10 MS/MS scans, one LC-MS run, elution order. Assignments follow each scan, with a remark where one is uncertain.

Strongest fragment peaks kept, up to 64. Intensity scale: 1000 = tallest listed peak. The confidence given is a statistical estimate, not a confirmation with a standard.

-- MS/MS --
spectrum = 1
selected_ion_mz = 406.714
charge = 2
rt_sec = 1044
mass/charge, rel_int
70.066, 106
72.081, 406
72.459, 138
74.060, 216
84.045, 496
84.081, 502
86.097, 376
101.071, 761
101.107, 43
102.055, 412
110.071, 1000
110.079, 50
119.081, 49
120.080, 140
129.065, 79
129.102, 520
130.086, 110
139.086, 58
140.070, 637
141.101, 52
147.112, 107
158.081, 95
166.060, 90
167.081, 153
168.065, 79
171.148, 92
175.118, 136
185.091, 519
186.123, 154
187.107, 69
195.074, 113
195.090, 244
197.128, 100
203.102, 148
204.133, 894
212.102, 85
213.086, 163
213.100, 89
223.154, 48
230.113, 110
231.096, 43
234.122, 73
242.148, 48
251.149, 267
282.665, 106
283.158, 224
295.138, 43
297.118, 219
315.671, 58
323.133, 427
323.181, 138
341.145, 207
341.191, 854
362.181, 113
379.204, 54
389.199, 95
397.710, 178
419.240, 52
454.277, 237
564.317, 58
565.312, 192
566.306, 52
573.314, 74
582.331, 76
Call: ETQIHGK
Estimated confidence: almost certain
Bonds covered: 5 of 6
Peak assignments: 110.071 -> imm H, 204.133 -> y2, 341.191 -> y3, 101.071 -> imm Q, 129.102 -> y1-H2O, 84.081 -> imm K-NH3, 84.045 -> imm E-H2O, 102.055 -> a1, 86.097 -> imm L/I, 454.277 -> y4, 283.158 -> y5-NH3 2+, 74.060 -> imm T, 341.145 -> b3-H2O, 565.312 -> y5-NH3, 397.710 -> precursor-H2O 2+, 213.086 -> b2-H2O, 186.123 -> y2-H2O, 203.102 -> a2, 323.181 -> y3-H2O, 130.086 -> y1-NH3, 147.112 -> y1, 582.331 -> y5, 187.107 -> y2-NH3, 379.204 -> internal-QIH, 101.107 -> imm K, 231.096 -> b2

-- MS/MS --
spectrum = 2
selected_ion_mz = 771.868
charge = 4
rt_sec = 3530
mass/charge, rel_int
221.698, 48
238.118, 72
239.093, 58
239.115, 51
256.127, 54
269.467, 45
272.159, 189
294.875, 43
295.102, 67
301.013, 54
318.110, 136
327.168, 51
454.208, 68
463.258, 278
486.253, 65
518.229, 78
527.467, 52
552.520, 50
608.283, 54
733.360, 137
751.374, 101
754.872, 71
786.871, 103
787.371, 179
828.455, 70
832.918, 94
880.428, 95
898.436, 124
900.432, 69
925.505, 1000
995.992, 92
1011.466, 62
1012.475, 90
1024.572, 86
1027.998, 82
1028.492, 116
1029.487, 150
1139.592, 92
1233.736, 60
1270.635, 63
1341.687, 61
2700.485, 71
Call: THTNPLSFMPSAAGVGSAAAFGHSAEHM(ox)KR via the M+1 peak
Estimated confidence: highly likely
Bonds covered: 9 of 29; Taxon: Nitrospira moscoviensis
Peak assignments: 787.371 -> y15 2+ M+1, 1029.487 -> b9, 733.360 -> b7-H2O, 898.436 -> b8, 1028.492 -> b22-NH3 2+, 786.871 -> y15 2+, 751.374 -> b7, 880.428 -> b8-H2O, 995.992 -> y21-CH4SO 2+, 1012.475 -> b9-NH3, 1027.998 -> y21 2+, 238.118 -> internal-PSA-H2O, 754.872 -> y15-CH4SO 2+, 900.432 -> y18 2+, 454.208 -> b4, 1011.466 -> y8, 608.283 -> y10 2+, 256.127 -> internal-PSA, 239.115 -> b2, 327.168 -> internal-PSAA

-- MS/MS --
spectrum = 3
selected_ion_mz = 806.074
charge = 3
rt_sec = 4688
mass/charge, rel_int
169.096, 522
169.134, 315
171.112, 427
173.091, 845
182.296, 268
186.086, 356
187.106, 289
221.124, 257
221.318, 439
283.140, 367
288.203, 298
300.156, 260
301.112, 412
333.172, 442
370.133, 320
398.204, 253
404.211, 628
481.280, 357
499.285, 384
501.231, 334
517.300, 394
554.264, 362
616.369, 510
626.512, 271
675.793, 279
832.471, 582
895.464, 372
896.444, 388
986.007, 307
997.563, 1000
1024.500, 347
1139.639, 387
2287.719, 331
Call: EASADGIVAAANFNSPGQVVIAGEK via the M+1 peak
Estimated confidence: about even
Peak assignments: 997.563 -> y10, 173.091 -> a2, 404.211 -> y4, 616.369 -> y6, 333.172 -> y3, 517.300 -> y5, 499.285 -> y10 2+, 283.140 -> internal-PGQ

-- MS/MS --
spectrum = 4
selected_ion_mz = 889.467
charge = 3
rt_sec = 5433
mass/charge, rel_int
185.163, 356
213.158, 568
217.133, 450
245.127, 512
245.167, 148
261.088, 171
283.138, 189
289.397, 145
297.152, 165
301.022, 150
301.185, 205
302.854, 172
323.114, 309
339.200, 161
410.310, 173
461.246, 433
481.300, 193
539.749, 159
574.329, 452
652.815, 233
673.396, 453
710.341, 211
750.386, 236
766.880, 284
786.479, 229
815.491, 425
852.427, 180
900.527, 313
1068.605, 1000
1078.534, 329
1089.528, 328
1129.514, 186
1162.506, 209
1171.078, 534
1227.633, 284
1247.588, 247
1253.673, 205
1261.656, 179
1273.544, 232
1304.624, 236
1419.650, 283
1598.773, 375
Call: VLIWFRPPEC(cam)N(deam)GQPANLVLGQTR
Estimated confidence: highly likely
Bonds covered: 9 of 22
Peak assignments: 1068.605 -> y10, 213.158 -> b2, 1171.078 -> y20 2+, 673.396 -> y6, 574.329 -> y5, 461.246 -> y4, 815.491 -> b6, 1598.773 -> b13, 185.163 -> a2, 900.527 -> y8, 1227.633 -> y21 2+, 786.479 -> y7, 283.138 -> internal-GQP, 297.152 -> internal-QPA

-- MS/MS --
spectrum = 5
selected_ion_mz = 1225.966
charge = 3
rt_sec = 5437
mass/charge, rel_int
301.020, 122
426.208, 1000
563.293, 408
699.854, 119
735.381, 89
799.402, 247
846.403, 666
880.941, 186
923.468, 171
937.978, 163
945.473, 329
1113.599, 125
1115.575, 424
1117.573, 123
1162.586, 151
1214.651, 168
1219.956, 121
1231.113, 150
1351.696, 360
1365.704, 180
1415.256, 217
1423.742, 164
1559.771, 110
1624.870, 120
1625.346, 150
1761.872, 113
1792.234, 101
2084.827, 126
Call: RGPDGPIETPHQLAQYLLQ(deam)HAHVAVVPGEPFGSR via the M+1 peak
Estimated confidence: more likely than not
Could also be: RGPDGPIETPHQLAQ(deam)YLLQHAHVAVVPGEPFGSR via the M+1 peak (less likely)
Taxon: Nitrospira moscoviensis
Peak assignments (best match): 426.208 -> b4, 846.403 -> y8, 1115.575 -> y11, 563.293 -> y5, 1351.696 -> y13, 945.473 -> y9, 799.402 -> b15 2+, 1415.256 -> b26 2+, 880.941 -> b16 2+, 1365.704 -> b25 2+, 923.468 -> b9, 1214.651 -> y12, 1162.586 -> b21 2+, 1231.113 -> b22 2+, 1625.346 -> y30 2+, 1219.956 -> precursor-NH3 3+, 699.854 -> b13 2+, 735.381 -> b14 2+

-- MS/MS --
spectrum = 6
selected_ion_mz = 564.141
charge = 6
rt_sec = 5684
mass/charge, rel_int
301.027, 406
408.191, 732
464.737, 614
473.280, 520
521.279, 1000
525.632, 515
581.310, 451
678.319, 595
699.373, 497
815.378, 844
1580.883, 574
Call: HGPVATDHILFIAAGAFHVAKPSDLIPELQGR via the M+2 peak
Estimated confidence: about even
Peak assignments: 521.279 -> b10 2+, 815.378 -> b8, 408.191 -> b8 2+, 464.737 -> b9 2+, 678.319 -> b7, 473.280 -> y4, 699.373 -> y6

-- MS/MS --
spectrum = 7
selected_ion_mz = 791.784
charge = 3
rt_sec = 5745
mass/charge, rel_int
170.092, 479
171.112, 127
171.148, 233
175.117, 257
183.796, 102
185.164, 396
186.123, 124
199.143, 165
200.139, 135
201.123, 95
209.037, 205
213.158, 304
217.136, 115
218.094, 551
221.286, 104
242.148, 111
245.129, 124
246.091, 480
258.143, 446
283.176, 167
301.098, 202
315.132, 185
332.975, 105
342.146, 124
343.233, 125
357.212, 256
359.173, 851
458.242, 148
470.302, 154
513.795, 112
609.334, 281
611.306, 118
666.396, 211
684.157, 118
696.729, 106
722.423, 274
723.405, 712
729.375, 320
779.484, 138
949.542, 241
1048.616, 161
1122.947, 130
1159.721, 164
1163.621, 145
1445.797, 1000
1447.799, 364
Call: NMIVLSGLVPGKDVNIIYTGLR via the M+1 peak
Estimated confidence: highly likely
Bonds covered: 10 of 21; Taxon: Nitrospira moscoviensis
Peak assignments: 1445.797 -> y13, 359.173 -> b3, 723.405 -> y13 2+, 218.094 -> a2, 246.091 -> b2, 258.143 -> internal-LSG, 185.164 -> internal-IV-CO, 213.158 -> internal-IV, 609.334 -> y5, 722.423 -> y6, 175.117 -> y1, 357.212 -> internal-VLSG, 949.542 -> y8, 283.176 -> internal-PGK, 1048.616 -> y9, 458.242 -> b4, 1163.621 -> y10, 171.112 -> internal-GL, 245.129 -> internal-MI, 342.146 -> b3-NH3, 186.123 -> internal-GK, 217.136 -> internal-MI-CO, 201.123 -> internal-LS

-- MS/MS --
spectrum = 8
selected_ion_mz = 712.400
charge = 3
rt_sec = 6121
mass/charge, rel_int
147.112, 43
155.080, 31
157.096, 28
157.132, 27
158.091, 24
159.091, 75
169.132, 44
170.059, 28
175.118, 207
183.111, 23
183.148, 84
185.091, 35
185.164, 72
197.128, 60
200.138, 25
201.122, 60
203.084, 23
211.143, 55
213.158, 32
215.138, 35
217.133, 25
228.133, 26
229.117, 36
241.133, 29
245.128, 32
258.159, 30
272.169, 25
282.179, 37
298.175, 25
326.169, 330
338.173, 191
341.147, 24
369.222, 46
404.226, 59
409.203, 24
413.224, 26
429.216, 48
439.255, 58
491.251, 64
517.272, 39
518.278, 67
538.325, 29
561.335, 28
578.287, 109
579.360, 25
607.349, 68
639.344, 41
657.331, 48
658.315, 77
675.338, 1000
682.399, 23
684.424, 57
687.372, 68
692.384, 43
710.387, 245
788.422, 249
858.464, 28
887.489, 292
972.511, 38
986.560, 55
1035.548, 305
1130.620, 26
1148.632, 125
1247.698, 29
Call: MPSLPLAPIDLVVLPSSSAAR via the M+1 peak
Estimated confidence: almost certain
Bonds covered: 12 of 20; Taxon: Nitrospira moscoviensis
Peak assignments: 675.338 -> y7, 326.169 -> internal-PID, 1035.548 -> b10, 887.489 -> y9, 788.422 -> y8, 710.387 -> b7, 175.118 -> y1, 338.173 -> y7 2+, 1148.632 -> b11, 578.287 -> y6, 183.148 -> internal-LP-CO, 658.315 -> y7-NH3, 185.164 -> internal-LV-CO, 491.251 -> y5, 201.122 -> internal-SL, 404.226 -> y4, 439.255 -> internal-PIDL, 211.143 -> internal-LP, 986.560 -> y10, 657.331 -> y7-H2O, 429.216 -> b4, 639.344 -> b6, 282.179 -> internal-PLA, 229.117 -> internal-ID, 185.091 -> internal-PS, 213.158 -> internal-LV, 1247.698 -> b12, 538.325 -> internal-PIDLV, 157.096 -> internal-PS-CO, 1130.620 -> b11-H2O, 298.175 -> internal-PSL, 158.091 -> y1-NH3, 183.111 -> internal-SL-H2O

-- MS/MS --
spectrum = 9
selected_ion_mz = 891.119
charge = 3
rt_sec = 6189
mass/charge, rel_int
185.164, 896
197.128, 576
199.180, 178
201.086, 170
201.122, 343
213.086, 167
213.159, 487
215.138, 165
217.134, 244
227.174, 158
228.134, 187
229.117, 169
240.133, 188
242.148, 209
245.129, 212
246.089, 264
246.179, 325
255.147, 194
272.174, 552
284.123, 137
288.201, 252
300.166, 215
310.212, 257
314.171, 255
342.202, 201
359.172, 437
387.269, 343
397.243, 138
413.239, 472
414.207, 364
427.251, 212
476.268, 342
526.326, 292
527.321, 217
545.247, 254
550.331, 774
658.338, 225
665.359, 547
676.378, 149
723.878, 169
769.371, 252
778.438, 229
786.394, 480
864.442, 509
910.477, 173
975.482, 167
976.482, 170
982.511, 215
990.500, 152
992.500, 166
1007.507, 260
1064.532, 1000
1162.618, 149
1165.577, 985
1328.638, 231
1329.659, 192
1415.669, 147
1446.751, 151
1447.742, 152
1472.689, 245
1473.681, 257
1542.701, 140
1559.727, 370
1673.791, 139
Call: WLNMLQP(ox)VISGSYTGDNLDYVLR via the M+1 peak
Estimated confidence: highly likely
Bonds covered: 17 of 22; Taxon: Nitrospira moscoviensis
Peak assignments: 1064.532 -> y9, 1165.577 -> y10, 185.164 -> internal-VI-CO, 550.331 -> y4, 272.174 -> a2, 665.359 -> y5, 213.159 -> internal-VI, 786.394 -> b6, 413.239 -> internal-P(ox)VIS, 359.172 -> internal-LNM, 1559.727 -> y14, 414.207 -> b3, 201.122 -> internal-IS, 387.269 -> y3, 246.089 -> internal-NM, 1007.507 -> y8, 1473.681 -> y13 M+1, 545.247 -> b4, 769.371 -> b6-NH3, 288.201 -> y2, 1472.689 -> y13, 217.134 -> internal-ML-CO, 1328.638 -> y11, 778.438 -> y6, 658.338 -> b5, 300.166 -> b2, 245.129 -> internal-ML, 242.148 -> internal-LQ, 228.134 -> internal-LN, 229.117 -> internal-LD, 1415.669 -> y12, 1542.701 -> y14-NH3

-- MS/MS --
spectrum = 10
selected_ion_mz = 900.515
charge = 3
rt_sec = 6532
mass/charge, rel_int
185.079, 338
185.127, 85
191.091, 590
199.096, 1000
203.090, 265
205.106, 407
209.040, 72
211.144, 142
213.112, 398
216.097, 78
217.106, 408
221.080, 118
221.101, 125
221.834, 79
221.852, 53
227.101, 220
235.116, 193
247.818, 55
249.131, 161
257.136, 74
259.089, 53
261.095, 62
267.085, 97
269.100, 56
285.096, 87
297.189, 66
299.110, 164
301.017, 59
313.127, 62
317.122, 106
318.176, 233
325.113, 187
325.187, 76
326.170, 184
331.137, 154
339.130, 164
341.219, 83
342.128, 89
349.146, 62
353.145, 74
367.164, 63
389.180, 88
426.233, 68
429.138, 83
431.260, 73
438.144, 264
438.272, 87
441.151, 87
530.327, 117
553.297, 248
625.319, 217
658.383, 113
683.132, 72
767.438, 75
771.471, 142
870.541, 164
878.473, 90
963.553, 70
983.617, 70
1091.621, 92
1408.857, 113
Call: ALDPEVPAGVLDLPISQLVLQVINGK via the M+1 peak
Estimated confidence: highly likely
Bonds covered: 10 of 25; Taxon: Nitrospira moscoviensis
Peak assignments: 318.176 -> y3, 625.319 -> b6, 870.541 -> y8, 771.471 -> y7, 530.327 -> y5, 1408.857 -> y13, 658.383 -> y6, 185.127 -> b2, 431.260 -> y4, 983.617 -> y9

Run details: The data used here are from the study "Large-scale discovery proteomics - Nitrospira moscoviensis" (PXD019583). The specimen is from Nitrospira moscoviensis. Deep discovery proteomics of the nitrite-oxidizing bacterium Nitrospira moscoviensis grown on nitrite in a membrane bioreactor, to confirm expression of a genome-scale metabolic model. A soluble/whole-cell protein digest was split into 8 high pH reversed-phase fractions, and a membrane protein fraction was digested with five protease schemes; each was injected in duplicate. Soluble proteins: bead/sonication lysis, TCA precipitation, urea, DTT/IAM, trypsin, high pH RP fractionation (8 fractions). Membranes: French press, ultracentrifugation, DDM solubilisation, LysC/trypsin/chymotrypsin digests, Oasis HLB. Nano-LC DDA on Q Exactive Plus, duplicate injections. Conditions of this sample: run type: fraction series; strain: M-1; genome: NZ_CP011801.1; material: cells; medium: NOB mineral salts medium with nitrite; setting: membrane bioreactor, steady state; extract: soluble protein fraction, high pH reversed-phase fractionated; fraction: high pH fraction 8. Digestion was done with trypsin.